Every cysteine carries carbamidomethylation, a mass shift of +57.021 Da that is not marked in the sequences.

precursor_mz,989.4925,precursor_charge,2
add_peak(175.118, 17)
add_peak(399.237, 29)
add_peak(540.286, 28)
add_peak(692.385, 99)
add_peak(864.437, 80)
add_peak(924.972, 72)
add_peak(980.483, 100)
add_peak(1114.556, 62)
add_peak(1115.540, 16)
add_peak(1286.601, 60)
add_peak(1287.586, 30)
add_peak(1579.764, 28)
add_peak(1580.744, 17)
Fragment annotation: {"175.118": "y1", "399.237": "b3", "692.385": "y5", "864.437": "y7", "924.972": "y16^2", "980.483": "prec-H2O^2", "1114.556": "b10", "1286.601": "b12", "1579.764": "y14"}
Candidate: ELRPFEGVADGDWFIAR - 90%
Precursor mass error: -2.0 ppm
Bond coverage: 5 of 16
From protein: Aminomethyltransferase (gcvT, Q88CI7)
Residues: 169-185
Measured neutral mass: 1976.970 Da

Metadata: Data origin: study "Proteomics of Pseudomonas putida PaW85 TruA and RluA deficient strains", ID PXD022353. The sample comes from Pseudomonas putida KT2440. The sample: strain: PaW85 (KT2440 isogenic); material: whole cells; genotype: truA deletion; medium: M9 glucose + casamino acids; time: mid-log phase. The protease used was trypsin. Measured on LTQ Orbitrap XL.